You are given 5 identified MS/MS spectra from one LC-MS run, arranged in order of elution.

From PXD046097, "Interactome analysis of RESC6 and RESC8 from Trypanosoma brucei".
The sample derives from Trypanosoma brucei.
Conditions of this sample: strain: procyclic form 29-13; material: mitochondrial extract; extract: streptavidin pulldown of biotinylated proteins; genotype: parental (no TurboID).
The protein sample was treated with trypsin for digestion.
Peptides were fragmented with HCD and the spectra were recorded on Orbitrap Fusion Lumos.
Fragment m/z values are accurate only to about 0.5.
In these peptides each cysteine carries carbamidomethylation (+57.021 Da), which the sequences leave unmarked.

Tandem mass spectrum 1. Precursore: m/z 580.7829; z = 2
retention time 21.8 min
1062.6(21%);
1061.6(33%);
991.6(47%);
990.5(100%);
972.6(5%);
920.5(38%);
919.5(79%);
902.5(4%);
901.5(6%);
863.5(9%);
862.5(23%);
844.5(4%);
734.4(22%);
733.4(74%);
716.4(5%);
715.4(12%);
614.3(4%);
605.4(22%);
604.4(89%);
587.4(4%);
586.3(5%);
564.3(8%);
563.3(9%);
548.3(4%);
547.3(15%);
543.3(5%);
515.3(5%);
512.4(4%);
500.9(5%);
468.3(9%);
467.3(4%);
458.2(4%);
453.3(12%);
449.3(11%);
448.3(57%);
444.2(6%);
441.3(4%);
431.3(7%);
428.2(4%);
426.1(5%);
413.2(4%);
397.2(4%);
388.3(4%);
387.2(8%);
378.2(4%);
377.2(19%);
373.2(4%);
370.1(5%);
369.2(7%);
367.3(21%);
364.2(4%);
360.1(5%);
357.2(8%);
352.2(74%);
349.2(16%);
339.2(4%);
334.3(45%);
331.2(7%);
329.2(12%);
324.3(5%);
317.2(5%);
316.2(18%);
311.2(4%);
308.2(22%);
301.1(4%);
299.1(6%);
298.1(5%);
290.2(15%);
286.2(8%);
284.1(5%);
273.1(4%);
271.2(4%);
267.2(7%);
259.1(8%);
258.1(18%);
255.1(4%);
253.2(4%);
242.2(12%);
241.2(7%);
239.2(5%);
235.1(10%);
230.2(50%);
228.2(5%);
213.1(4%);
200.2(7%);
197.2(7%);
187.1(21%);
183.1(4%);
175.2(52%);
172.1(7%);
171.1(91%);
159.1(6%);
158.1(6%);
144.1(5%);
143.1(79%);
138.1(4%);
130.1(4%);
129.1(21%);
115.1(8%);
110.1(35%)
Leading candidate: VAAGEEGVASDR (99%)
Modified residues: none | Calculated mass: 1159.5469 Da | Protein's organism: Trypanosoma brucei | Precursor neutral mass: 1159.551 Da | Residues whose order the peaks leave open: none
Assignments:
| m/z | ion |
|---|---|
| 143.1 | a2+ |
| 171.1 | b2+ |
| 175.2 | y1+ |
| 242.2 | b3+ |
| 271.2 | a4+ |
| 290.2 | y2+ |
| 367.3 | y7++ |
| 377.2 | y3+ |
| 378.2 | y3+ iso1 |
| 428.2 | b5+ |
| 431.3 | y4-NH3+ |
| 448.3 | y4+ |
| 449.3 | y4+ iso1 |
| 547.3 | y5+ |
| 548.3 | y5+ iso1 |
| 604.4 | y6+ |
| 605.4 | y6+ iso1 |
| 614.3 | b7+ |
| 715.4 | y7-H2O+ |
| 733.4 | y7+ |
| 734.4 | y7+ iso1 |
| 844.5 | y8-H2O+ |
| 862.5 | y8+ |
| 863.5 | y8+ iso1 |
| 901.5 | y9-H2O+ |
| 919.5 | y9+ |
| 920.5 | y9+ iso1 |
| 972.6 | y10-H2O+ |
| 990.5 | y10+ |
| 991.6 | y10+ iso1 |
| 1061.6 | y11+ |
| 1062.6 | y11+ iso1 |

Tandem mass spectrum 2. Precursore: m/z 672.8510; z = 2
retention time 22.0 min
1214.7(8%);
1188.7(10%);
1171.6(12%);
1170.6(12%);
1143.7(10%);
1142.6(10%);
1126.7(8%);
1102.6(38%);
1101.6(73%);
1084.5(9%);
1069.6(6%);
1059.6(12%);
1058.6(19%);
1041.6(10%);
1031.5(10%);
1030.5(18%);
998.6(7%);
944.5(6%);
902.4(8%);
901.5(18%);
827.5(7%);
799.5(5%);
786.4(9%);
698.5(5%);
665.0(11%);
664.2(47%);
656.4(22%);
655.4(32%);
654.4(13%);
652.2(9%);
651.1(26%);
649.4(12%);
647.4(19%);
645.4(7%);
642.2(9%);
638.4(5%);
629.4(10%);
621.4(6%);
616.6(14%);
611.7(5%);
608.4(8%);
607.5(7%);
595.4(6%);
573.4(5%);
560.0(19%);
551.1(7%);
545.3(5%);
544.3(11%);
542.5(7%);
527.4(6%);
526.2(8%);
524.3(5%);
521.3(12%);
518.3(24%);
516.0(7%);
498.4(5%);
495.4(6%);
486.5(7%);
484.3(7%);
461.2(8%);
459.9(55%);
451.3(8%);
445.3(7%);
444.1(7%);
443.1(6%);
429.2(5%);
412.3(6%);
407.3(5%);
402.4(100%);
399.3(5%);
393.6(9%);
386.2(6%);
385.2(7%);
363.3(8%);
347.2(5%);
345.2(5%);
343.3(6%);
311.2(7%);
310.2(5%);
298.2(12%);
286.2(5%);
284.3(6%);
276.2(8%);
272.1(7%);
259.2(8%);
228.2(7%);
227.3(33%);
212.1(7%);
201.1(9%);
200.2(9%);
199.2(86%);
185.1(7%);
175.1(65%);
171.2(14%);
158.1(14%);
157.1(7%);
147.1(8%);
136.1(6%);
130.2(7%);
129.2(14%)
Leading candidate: LIAEDREGNATR (99%)
Modified residues: none | Calculated mass: 1343.6793 Da | Precursor neutral mass: 1343.687 Da | Residues whose order the peaks leave open: none
Assignments:
| m/z | ion |
|---|---|
| 157.1 | y1-H2O+ |
| 158.1 | y1-NH3+ |
| 175.1 | y1+ |
| 199.2 | a2+ |
| 227.3 | b2+ |
| 259.2 | y2-NH3+ |
| 276.2 | y2+ |
| 298.2 | b3+ |
| 347.2 | y3+ |
| 399.3 | a4+ |
| 402.4 | y7++ |
| 459.9 | y8++ |
| 461.2 | y4+ |
| 518.3 | y5+ |
| 542.5 | b5+ |
| 560.0 | y10++ |
| 616.6 | y11++ |
| 629.4 | y6-H2O+ |
| 647.4 | y6+ |
| 664.2 | precursor-H2O++ |
| 698.5 | b6+ |
| 786.4 | y7-NH3+ |
| 827.5 | b7+ |
| 901.5 | y8-NH3+ |
| 902.4 | y8-NH3+ iso1 |
| 998.6 | b9+ |
| 1030.5 | y9-NH3+ |
| 1031.5 | y9-NH3+ iso1 |
| 1041.6 | a10+ |
| 1069.6 | b10+ |
| 1101.6 | y10-NH3+ |
| 1102.6 | y10-NH3+ iso1 |
| 1142.6 | a11+ |
| 1170.6 | b11+ |
| 1214.7 | y11-NH3+ |

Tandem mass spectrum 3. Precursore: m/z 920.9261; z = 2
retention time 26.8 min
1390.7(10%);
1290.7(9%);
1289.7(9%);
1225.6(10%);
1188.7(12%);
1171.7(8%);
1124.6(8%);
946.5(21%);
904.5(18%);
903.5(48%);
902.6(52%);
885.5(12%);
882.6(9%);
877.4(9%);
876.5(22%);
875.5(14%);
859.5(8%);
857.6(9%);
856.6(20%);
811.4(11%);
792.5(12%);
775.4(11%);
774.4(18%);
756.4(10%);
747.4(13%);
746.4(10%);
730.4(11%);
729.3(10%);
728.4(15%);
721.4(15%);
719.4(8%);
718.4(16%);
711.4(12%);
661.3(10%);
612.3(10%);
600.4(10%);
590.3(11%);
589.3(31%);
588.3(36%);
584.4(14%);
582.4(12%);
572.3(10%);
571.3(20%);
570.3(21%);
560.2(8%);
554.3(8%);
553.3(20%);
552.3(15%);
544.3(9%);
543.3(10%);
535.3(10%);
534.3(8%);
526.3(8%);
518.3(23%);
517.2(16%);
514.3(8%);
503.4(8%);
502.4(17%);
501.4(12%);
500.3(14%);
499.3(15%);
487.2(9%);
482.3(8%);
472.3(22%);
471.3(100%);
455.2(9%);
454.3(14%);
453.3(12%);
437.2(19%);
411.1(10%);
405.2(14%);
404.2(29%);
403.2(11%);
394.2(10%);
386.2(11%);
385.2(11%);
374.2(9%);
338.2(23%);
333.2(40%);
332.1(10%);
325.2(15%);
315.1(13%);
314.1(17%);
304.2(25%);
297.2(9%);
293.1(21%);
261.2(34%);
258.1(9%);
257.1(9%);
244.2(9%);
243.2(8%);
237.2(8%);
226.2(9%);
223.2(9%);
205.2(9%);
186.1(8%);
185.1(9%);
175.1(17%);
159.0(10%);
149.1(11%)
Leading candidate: GTYETTNQAM(+15.99)QEPLNK (99%)
Modified residues: oxidation on M10 | Calculated mass: 1839.8309 Da | Protein's organism: Trypanosoma brucei | Precursor neutral mass: 1839.838 Da | Residues whose order the peaks leave open: G1-T2, Y3-E4, N7-Q8, N15-K16
Assignments:
| m/z | ion |
|---|---|
| 159.0 | b2+ |
| 243.2 | y2-H2O+ |
| 244.2 | y2-NH3+ |
| 261.2 | y2+ |
| 304.2 | b3-H2O+ |
| 374.2 | y3+ |
| 453.3 | y4-H2O+ |
| 454.3 | y4-NH3+ |
| 471.3 | y4+ |
| 472.3 | y4+ iso1 |
| 534.3 | b5-H2O+ |
| 552.3 | b5+ |
| 582.4 | y5-H2O+ |
| 600.4 | y5+ |
| 711.4 | y6-NH3+ |
| 728.4 | y6+ |
| 875.5 | y7+ |
| 946.5 | y8+ |
| 1188.7 | y10+ |
| 1289.7 | y11+ |
| 1290.7 | y11+ iso1 |
| 1390.7 | y12+ |

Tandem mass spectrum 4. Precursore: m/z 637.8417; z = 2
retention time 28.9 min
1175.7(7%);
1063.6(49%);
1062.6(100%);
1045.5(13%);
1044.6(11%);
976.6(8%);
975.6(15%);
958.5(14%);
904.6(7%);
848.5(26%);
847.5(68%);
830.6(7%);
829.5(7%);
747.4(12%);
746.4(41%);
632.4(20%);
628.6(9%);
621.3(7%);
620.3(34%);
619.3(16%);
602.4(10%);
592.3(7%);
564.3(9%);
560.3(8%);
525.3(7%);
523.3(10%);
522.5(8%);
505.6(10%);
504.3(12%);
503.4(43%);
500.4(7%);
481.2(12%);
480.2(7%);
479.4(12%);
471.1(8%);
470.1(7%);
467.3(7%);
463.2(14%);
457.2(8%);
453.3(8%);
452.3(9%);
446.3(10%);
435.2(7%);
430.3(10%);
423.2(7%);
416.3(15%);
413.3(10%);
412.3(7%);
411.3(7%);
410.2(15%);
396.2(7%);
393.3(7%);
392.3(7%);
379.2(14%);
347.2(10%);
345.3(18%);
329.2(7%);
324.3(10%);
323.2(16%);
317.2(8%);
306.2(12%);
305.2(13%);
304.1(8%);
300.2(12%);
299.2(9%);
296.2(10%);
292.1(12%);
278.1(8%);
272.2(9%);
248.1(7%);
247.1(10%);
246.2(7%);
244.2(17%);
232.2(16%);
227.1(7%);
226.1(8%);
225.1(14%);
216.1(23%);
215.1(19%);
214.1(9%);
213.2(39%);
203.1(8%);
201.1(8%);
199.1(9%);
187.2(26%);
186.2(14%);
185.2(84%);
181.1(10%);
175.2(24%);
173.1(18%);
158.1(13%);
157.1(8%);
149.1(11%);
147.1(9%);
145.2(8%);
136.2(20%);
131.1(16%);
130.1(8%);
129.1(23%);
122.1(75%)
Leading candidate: VLSQTNESALGR (99%)
Modified residues: none | Calculated mass: 1273.6626 Da | Protein's organism: Trypanosoma brucei | Precursor neutral mass: 1273.669 Da | Residues whose order the peaks leave open: none
Assignments:
| m/z | ion |
|---|---|
| 157.1 | y1-H2O+ |
| 158.1 | y1-NH3+ |
| 175.2 | y1+ |
| 185.2 | a2+ |
| 213.2 | b2+ |
| 232.2 | y2+ |
| 272.2 | a3+ |
| 300.2 | b3+ |
| 345.3 | y3+ |
| 410.2 | b4-H2O+ |
| 416.3 | y4+ |
| 503.4 | y5+ |
| 504.3 | y5+ iso1 |
| 632.4 | y6+ |
| 746.4 | y7+ |
| 747.4 | y7+ iso1 |
| 829.5 | y8-H2O+ |
| 847.5 | y8+ |
| 848.5 | y8+ iso1 |
| 958.5 | y9-NH3+ |
| 975.6 | y9+ |
| 976.6 | y9+ iso1 |
| 1044.6 | y10-H2O+ |
| 1045.5 | y10-NH3+ |
| 1062.6 | y10+ |
| 1063.6 | y10+ iso1 |
| 1175.7 | y11+ |

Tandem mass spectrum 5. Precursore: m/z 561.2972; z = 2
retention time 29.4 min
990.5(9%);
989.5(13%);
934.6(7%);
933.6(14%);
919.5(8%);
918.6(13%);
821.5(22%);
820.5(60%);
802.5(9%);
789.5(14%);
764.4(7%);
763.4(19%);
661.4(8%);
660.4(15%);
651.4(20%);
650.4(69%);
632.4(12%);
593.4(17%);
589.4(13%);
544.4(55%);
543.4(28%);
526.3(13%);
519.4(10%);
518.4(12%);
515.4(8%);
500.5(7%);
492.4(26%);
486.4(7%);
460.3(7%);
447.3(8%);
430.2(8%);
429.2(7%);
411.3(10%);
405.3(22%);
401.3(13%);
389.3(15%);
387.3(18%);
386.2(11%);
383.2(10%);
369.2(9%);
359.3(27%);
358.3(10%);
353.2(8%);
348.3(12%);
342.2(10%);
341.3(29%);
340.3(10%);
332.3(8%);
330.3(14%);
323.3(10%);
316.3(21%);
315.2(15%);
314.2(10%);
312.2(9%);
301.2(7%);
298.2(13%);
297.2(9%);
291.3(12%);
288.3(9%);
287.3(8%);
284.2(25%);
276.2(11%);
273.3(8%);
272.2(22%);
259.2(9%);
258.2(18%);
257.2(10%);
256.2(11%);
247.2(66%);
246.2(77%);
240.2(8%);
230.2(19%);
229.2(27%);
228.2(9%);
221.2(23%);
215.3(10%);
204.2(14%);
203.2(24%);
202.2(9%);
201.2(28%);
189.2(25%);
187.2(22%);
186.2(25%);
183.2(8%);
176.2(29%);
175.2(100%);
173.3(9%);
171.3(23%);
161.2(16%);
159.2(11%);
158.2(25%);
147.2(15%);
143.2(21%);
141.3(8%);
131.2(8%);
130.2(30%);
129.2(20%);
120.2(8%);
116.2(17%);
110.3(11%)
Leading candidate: STLGLGTSGGSGK (99%)
Modified residues: none | Calculated mass: 1120.5724 Da | Protein's organism: Trypanosoma brucei | Precursor neutral mass: 1120.580 Da | Residues whose order the peaks leave open: S1-T2
Assignments:
| m/z | ion |
|---|---|
| 129.2 | y1-H2O+ |
| 130.2 | y1-NH3+ |
| 147.2 | y1+ |
| 161.2 | a2+ |
| 171.3 | b2-H2O+ |
| 186.2 | y2-H2O+ |
| 189.2 | b2+ |
| 204.2 | y2+ |
| 284.2 | b3-H2O+ |
| 291.3 | y3+ |
| 330.3 | y4-H2O+ |
| 341.3 | b4-H2O+ |
| 348.3 | y4+ |
| 359.3 | b4+ |
| 387.3 | y5-H2O+ |
| 405.3 | y5+ |
| 492.4 | y6+ |
| 593.4 | y7+ |
| 632.4 | y8-H2O+ |
| 650.4 | y8+ |
| 651.4 | y8+ iso1 |
| 763.4 | y9+ |
| 764.4 | y9+ iso1 |
| 802.5 | y10-H2O+ |
| 820.5 | y10+ |
| 821.5 | y10+ iso1 |
| 918.6 | b11+ |
| 919.5 | b11+ iso1 |
| 933.6 | y11+ |
| 934.6 | y11+ iso1 |